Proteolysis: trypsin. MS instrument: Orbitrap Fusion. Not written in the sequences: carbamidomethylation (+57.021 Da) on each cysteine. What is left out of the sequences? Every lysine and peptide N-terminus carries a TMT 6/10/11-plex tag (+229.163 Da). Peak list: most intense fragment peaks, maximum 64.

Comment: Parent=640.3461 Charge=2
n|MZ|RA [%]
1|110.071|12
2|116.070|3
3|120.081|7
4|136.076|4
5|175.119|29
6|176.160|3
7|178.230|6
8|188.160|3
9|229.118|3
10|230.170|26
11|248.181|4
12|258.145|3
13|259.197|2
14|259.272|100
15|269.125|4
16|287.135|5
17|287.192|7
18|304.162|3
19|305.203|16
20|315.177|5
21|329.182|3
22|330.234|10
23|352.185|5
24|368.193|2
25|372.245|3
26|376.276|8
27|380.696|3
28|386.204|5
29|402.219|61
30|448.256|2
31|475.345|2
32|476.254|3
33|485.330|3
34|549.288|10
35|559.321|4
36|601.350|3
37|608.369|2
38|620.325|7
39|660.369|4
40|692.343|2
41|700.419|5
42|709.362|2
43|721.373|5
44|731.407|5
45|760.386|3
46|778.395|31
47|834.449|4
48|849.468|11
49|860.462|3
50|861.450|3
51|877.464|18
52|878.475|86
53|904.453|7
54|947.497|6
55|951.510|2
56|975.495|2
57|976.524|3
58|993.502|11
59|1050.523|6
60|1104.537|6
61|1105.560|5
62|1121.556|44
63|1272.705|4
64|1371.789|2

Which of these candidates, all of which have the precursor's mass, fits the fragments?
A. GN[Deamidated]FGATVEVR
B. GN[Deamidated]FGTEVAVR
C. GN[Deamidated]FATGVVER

C fits best. Matched b and y ions by option: 10 for A, 8 for B and 15 for C.

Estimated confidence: 0.99
Peak labels: 175.119 is y1, 304.162 is y2, 559.321 is y5, 660.369 is y6, 731.407 is y7, 878.475 is y8, 993.502 is y9, 287.192 is b1, 402.219 is b2, 549.288 is b3, 620.325 is b4, 721.373 is b5, 778.395 is b6, 877.464 is b7, 976.524 is b8, 287.135 is y2-NH3, 386.204 is y3-NH3, 860.462 is y8-H2O, 861.450 is y8-NH3, 975.495 is y9-H2O, 760.386 is b6-H2O, 259.197 is a1, 849.468 is a7, 229.118 is internal VE, 258.145 is internal TGV, 329.182 is internal ATGV, 120.081 is F immonium, 230.170 is whole tag